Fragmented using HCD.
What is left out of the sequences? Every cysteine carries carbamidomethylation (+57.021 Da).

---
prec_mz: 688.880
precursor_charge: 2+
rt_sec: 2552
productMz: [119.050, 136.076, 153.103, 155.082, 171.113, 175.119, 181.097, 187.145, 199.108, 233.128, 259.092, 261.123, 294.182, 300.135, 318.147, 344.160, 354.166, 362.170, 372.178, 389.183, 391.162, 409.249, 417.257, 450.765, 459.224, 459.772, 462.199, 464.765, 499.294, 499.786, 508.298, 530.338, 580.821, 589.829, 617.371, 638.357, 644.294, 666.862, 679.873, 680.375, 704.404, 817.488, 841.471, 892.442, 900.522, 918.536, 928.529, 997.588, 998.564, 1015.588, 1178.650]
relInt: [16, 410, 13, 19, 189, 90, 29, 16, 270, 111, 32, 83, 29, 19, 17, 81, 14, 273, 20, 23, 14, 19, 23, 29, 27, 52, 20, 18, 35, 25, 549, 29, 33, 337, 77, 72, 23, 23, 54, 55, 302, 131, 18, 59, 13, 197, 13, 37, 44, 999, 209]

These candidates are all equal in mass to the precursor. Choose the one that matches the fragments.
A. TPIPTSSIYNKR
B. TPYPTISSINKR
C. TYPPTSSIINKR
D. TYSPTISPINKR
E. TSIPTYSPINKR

Option B. The b and y ion matches total 7 for A, 17 for B, 12 for C, 4 for D and 4 for E.

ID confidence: firm, 99%
Labelled peaks: Imm-Y at 136.076, a2 at 171.113, y1 at 175.119, b2-18 at 181.097, b2 at 199.108, internal-PY-28 at 233.128, internal-PY at 261.123, b3-18 at 344.160, b3 at 362.170, y7(2+) at 409.249, y3 at 417.257, y8-18(2+) at 450.765, b4 at 459.224, y8(2+) at 459.772, y9-18(2+) at 499.294, y9-17(2+) at 499.786, y9(2+) at 508.298, y4 at 530.338, y10-18(2+) at 580.821, y10(2+) at 589.829, y5 at 617.371, y11(2+) at 638.357, p-18(2+) at 679.873, p-18(2+) 13C at 680.375, y6 at 704.404, y7 at 817.488, y8-18 at 900.522, y8 at 918.536, y9-17 at 998.564, y9 at 1015.588, y10 at 1178.650